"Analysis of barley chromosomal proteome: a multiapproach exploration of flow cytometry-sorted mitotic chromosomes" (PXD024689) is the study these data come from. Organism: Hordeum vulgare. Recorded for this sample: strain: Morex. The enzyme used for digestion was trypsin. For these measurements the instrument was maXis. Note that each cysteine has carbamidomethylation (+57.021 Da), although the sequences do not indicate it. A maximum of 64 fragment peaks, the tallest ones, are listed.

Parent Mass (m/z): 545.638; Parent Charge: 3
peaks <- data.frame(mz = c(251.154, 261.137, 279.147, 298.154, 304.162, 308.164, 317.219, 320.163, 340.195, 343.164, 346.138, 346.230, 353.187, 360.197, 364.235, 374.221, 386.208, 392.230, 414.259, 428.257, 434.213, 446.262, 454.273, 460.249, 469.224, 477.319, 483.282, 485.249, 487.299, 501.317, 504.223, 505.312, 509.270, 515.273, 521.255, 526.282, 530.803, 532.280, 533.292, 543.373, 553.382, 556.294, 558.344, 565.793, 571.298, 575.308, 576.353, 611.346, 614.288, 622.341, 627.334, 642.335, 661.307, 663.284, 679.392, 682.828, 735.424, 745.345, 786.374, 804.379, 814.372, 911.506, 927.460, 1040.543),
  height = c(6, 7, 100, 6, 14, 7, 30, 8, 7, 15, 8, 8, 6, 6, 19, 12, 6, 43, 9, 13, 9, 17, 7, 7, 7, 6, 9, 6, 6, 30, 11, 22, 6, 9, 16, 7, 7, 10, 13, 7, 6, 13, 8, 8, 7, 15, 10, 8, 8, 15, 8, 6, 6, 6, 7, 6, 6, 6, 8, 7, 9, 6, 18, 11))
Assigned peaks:
317.219  y3
446.262  y4
575.308  y5
804.379  y7
565.793  y10++
622.341  y11++
735.424  y13++
279.147  b2
392.230  b3
505.312  b4
576.353  b5
530.803  b9++
428.257  y4-H2O
786.374  y7-H2O
261.137  b2-H2O
374.221  b3-H2O
487.299  b4-H2O
558.344  b5-H2O
251.154  a2
364.235  a3
477.319  a4
485.249  internal-VRND
Possible identities:
- (fo)-HLLLAVRNDEELGK [85%]
Modified residues: formylation on the N-terminus
Calculated mass: 1633.8788 Da
Explained intensity: 50%
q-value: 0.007
Precursor neutral mass: 1633.892 Da